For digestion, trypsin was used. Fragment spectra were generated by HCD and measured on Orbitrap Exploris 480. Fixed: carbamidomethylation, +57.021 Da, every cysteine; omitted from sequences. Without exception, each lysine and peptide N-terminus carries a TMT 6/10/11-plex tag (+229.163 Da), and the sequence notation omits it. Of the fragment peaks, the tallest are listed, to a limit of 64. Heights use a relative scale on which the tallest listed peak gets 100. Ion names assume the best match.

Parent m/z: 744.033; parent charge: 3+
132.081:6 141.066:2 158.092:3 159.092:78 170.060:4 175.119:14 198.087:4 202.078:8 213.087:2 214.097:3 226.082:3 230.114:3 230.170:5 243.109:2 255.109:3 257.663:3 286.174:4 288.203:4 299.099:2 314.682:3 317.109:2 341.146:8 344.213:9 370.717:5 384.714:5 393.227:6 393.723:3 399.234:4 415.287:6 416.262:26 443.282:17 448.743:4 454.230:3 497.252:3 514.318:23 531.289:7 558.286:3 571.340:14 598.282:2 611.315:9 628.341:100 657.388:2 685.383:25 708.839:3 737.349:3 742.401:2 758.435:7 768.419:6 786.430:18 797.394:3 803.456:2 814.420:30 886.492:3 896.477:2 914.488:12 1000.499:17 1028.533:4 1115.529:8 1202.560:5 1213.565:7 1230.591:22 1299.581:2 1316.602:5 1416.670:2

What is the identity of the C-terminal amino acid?
R = arginine.

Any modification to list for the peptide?
No modification to report.

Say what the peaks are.
y1 (175.119), y2 (288.203), y3 (416.262), y4 (531.289), y5 (628.341), y6 (814.420), y7 (1000.499), y8 (1115.529), y9 (1202.560), y10 (1316.602), b1 (344.213), b2 (443.282), b3 (514.318), b4 (571.340), b6 (685.383), b7 (786.430), b8 (914.488), b9 (1028.533), b11 (1230.591), b12 (1416.670), y1-NH3 (158.092), y3-NH3 (399.234), y5-NH3 (611.315), y6-NH3 (797.394), y10-NH3 (1299.581), b7-H2O (768.419), b8-H2O (896.477), b11-NH3 (1213.565), a2 (415.287), a6 (657.388), a7 (758.435), a8 (886.492), internal PD (213.087), internal TQ (230.114), internal QN (243.109), internal NSD-H2O (299.099), internal NSD (317.109), internal PDQ (341.146), internal PDQL (454.230), imm W (159.092), tag ion (230.170)

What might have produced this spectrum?
- NVAGGGTQNSDWWPDQLR	99%

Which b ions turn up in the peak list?
b1, b2, b3, b4, b6, b7, b8, b9, b11 and b12.